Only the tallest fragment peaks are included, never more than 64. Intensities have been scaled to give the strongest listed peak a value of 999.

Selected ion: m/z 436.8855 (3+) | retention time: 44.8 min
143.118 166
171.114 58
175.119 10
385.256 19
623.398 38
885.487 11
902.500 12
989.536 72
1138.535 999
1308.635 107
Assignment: GIC[Methylthio]SC[Methylthio]IVRPLR
Estimated probability: 0.99
PTMs: methylthio (MMTS) blocking on C3 and methylthio (MMTS) blocking on C5
Error: +0.9 ppm
Cleavages seen: 5 of 10
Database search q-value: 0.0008
From protein: Inositol 1,4,5-trisphosphate receptor (Tb08.26A17.880, Q57XB2)
Residues: 1273-1283
Species: Trypanosoma brucei
Identified fragments:
143.118 166 a2
171.114 58 b2
175.119 10 y1
385.256 19 y3
623.398 38 y5-NH3
885.487 11 y7-NH3
902.500 12 y7
989.536 72 y8
1138.535 999 y9
1308.635 107 prec

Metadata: Taxon: Trypanosoma brucei. Experimental condition: genotype: PIH1D1 RNAi knockdown. Cleavage enzyme: trypsin. Acquisition was done on TripleTOF 5600.